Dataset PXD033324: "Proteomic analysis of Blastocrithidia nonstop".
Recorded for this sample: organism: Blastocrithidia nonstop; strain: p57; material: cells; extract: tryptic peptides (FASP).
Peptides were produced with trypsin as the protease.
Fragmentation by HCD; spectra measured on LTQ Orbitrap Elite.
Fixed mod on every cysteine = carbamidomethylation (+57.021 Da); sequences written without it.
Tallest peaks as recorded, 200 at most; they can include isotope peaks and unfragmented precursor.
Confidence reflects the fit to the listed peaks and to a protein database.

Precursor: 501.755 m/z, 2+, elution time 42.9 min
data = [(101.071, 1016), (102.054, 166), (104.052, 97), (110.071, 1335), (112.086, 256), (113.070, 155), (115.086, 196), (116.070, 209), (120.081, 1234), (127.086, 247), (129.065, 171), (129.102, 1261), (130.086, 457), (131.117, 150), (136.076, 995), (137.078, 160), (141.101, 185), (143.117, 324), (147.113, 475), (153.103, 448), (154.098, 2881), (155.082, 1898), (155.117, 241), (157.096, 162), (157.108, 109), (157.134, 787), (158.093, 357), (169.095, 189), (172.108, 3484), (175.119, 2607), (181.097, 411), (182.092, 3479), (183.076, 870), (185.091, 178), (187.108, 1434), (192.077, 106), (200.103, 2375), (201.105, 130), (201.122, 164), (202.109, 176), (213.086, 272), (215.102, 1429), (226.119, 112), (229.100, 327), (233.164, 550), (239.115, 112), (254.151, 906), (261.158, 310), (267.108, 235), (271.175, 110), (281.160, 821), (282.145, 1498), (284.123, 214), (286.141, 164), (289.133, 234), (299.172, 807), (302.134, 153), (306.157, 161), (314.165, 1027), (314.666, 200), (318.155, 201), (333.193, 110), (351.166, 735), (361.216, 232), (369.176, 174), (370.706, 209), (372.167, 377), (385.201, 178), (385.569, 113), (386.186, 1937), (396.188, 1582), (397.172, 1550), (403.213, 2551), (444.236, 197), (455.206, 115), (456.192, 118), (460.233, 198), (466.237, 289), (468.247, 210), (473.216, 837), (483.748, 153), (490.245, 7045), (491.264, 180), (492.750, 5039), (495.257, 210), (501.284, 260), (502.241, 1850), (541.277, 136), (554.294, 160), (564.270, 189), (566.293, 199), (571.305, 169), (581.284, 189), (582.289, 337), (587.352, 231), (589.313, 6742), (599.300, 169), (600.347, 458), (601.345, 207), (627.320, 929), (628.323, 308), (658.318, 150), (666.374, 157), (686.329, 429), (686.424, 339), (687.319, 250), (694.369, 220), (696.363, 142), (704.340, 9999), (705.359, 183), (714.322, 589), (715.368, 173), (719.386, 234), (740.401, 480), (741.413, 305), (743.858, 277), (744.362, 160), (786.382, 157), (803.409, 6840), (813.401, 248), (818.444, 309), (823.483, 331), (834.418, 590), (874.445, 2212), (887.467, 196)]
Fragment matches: 175.119 y1, 306.157 y2, 403.213 y3, 490.245 y4, 589.313 y5, 704.340 y6, 803.409 y7, 874.445 y8, 200.103 b2, 299.172 b3, 157.108 y1-18, 158.093 y1-17, 289.133 y2-17, 385.201 y3-18, 386.186 y3-17, 473.216 y4-17, 571.305 y5-18, 686.329 y6-18, 687.319 y6-17, 786.382 y7-17, 182.092 b2-18, 183.076 b2-17, 281.160 b3-18, 282.145 b3-17, 396.188 b4-18, 397.172 b4-17, 495.257 b5-18, 582.289 b6-18, 101.071 a1, 172.108 a2, 271.175 a3, 492.750 parent-18^2, 157.096 int(SP-28), 185.091 int(SP), 187.108 int(VS), 201.105 int(PM-28), 215.102 int(VD), 229.100 int(PM), 284.123 int(DVS-18), 286.141 int(AVD), 302.134 int(DVS), 104.052 imm. M, 112.086 imm. R-17
Leading candidate: QAVDVSPMR
Confidence: almost certain, 99%
Modifications: none | Chemical formula: C41H71N13O14S | Calculated monoisotopic mass: 1001.4964 Da | Share of listed intensity explained: 68% | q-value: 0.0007 | Precursor neutral mass: 1001.495 Da | Residues whose order the peaks leave open: none